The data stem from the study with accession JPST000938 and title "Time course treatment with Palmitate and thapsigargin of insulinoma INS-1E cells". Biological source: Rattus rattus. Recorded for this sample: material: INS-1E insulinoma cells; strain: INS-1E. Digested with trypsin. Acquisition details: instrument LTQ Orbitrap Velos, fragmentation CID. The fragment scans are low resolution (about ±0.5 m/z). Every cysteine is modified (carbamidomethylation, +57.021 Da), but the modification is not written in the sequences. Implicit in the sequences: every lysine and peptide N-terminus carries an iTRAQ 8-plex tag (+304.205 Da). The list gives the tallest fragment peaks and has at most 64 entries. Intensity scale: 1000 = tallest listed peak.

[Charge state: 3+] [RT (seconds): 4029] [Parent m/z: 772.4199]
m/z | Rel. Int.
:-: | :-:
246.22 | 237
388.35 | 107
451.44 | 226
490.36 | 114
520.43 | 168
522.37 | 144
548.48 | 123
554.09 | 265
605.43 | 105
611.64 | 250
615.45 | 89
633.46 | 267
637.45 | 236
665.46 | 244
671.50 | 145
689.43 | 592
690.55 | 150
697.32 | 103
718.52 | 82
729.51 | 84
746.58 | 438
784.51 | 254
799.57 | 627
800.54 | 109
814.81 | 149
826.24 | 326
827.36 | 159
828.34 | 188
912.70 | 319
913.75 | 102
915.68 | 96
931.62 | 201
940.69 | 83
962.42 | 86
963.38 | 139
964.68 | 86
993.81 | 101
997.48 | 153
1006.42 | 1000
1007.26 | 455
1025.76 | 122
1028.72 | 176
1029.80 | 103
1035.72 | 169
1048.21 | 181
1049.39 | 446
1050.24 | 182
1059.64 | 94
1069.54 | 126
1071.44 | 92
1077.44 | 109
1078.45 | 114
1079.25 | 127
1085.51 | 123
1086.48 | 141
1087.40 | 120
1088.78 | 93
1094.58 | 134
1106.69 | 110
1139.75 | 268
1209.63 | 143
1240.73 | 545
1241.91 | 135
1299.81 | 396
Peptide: SSADSNLDDICKLLR [probable]
Modifications: only the fixed ones; Chemical formula: C83[13C]14H167N27[15N]2O33S; Calculated mass: 2314.2412 Da; Share of listed intensity explained: 17%; Cleavages seen: 6 of 14; Observed mass: 2314.238 Da; Order not shown by the fragments: S1-D4, S5-L7, C11-L14
Marked peaks: b7^2 (490.36), a3 or y10^3 (522.37), y6^2 (554.09), b9^2 (605.43), y7^2 (611.64), b4 (665.46), y11^2 (826.24), y14^2 or b7-NH3 (962.42), y5 (993.81), b14^2 (1071.44), y6-H2O (1088.78), b8 (1094.58), y6 (1106.69), b9 (1209.63)